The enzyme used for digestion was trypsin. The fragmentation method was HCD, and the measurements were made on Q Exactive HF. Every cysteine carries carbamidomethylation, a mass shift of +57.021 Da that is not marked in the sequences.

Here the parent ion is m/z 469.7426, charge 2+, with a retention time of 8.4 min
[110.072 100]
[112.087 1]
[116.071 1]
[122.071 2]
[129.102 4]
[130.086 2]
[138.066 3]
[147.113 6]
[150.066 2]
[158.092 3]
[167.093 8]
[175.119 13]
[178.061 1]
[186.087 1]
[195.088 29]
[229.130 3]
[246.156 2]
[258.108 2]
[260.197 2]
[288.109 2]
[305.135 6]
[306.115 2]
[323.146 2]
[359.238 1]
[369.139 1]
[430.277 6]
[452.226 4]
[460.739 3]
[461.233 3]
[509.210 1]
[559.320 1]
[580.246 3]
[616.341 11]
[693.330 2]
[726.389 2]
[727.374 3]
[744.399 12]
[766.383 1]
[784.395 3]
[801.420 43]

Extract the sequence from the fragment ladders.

The precursor, m/z 469.7426 with charge state 2+, has neutral mass 937.471 Da.

The y-ion series, read from the C-terminus, with a start of 19.018 (water plus a proton):
y1 175.119: +156.101 = R
y2 246.156: +71.037 = A
y3 359.238: +113.082 = L/I
y4 430.277: +71.039 = A
y5 559.320: +129.043 = E
y6 616.341: +57.021 = G
y7 744.399: +128.058 = Q
y8 801.420: +57.021 = G
MH+ minus the last y ion: 137.06 = H

For the b series, read from the N-terminus and start from a proton (1.007):
b2 195.088: +194.081 = a gap (could be G + H, in either order)
b3 323.146: +128.058 = Q
b ion 509.210: +186.064 = a gap (could be W, or A + D, or E + G, in either order)
b ion 580.246: +71.036 = A
b ion 693.330: +113.084 = L/I
(MH+ - H2O) less the final b ion: 227.14 = a gap (could be A + R, or L/I + N, or Q + V, in either order)

The peptide that matches is HGQGEAIAR, with a calculated mass of 937.473 Da. The mass differences alone cannot distinguish L from I.

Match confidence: 0.99
Fragment ions:
m/z 110.07: immonium H
m/z 112.09: immonium R-NH3
m/z 158.09: y1-NH3
m/z 167.09: a2
m/z 175.12: y1
m/z 186.09: internal GQ
m/z 195.09: b2
m/z 229.13: y2-NH3
m/z 246.16: y2
m/z 258.11: internal GEA
m/z 305.14: b3-H2O
m/z 306.12: b3-NH3
m/z 323.15: b3
m/z 359.24: y3
m/z 430.28: y4
m/z 460.74: p-H2O++
m/z 461.23: p-NH3++
m/z 509.21: b5
m/z 559.32: y5
m/z 580.25: b6
m/z 616.34: y6
m/z 693.33: b7
m/z 726.39: y7-H2O
m/z 727.37: y7-NH3
m/z 744.40: y7
m/z 784.40: y8-NH3
m/z 801.42: y8